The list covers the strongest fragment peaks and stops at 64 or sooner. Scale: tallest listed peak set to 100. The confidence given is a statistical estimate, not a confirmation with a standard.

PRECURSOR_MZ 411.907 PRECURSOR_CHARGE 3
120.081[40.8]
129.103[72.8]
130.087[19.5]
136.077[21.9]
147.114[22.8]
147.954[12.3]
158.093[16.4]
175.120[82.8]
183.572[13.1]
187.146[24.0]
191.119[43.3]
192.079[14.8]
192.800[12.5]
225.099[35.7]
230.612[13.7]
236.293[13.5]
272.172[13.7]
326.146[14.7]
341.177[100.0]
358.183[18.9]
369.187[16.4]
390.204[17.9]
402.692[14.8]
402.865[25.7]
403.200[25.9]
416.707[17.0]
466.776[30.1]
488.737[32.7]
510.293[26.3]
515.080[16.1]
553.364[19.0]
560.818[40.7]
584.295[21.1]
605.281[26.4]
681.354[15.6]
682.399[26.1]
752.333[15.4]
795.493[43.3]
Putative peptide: LTSHLELHRK, probability 99%
Theoretical neutral mass: 1232.6990 Da; Matched intensity: 44%; Backbone bonds with an ion: 7 of 9; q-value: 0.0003; Protein: Small ribosomal subunit protein uS15c (rps15, P56805); Position in protein: 34-43; Species: Arabidopsis thaliana; Neutral mass: 1232.699 Da
Ions assigned:
120.081[40.8] ?
129.103[72.8] y1-H2O
130.087[19.5] y1-NH3
136.077[21.9] ?
147.114[22.8] y1
147.954[12.3] ?
158.093[16.4] ?
175.120[82.8] ?
183.572[13.1] ?
187.146[24.0] a2
191.119[43.3] ?
192.079[14.8] ?
192.800[12.5] ?
225.099[35.7] ?
230.612[13.7] ?
236.293[13.5] ?
272.172[13.7] ?
326.146[14.7] int TSH
341.177[100.0] b6++
358.183[18.9] ?
369.187[16.4] ?
390.204[17.9] ?
402.692[14.8] ?
402.865[25.7] ?
403.200[25.9] ?
416.707[17.0] ?
466.776[30.1] y7++
488.737[32.7] ?
510.293[26.3] y8++
515.080[16.1] ?
553.364[19.0] y4
560.818[40.7] y9++
584.295[21.1] ?
605.281[26.4] ?
681.354[15.6] b6
682.399[26.1] y5
752.333[15.4] ?
795.493[43.3] y6

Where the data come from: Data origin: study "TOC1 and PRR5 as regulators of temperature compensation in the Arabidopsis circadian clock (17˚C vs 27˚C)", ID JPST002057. The origin of the sample is Arabidopsis thaliana. The protease here was trypsin. Fragmentation was carried out by HCD, with Orbitrap Exploris 480 as the instrument.